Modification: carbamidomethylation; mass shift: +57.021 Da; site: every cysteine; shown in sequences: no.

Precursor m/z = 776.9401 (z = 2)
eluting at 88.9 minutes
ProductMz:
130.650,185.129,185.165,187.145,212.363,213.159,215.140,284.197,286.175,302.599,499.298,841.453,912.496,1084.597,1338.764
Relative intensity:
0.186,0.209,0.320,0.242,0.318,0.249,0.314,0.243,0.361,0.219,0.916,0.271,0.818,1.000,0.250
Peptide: TLALEIAVQDPAGVR
Posterior probability: 90%
Modifications: none
Molecular formula: C68H117N19O22
Error: +2.3 ppm
From protein: PF03932 family protein CutC (cutC, A0AAJ5VAC6)
Position in protein: 4-18
Order not fixed by the main ion series: T1-L2, L4-I6, V8-D10, P11-R15
Fragment matches: int LA (185.13), a2 (187.15), b2 (215.14), int IAV (284.20), b3 (286.18), y5 (499.30), y8 (841.45), y9 (912.50), y13 (1338.76)

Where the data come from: Organism of origin: Microbacterium sp. Conditions of this sample: strain: Viu2A. The protease used was trypsin. Measurements were performed with Q Exactive HF as the instrument.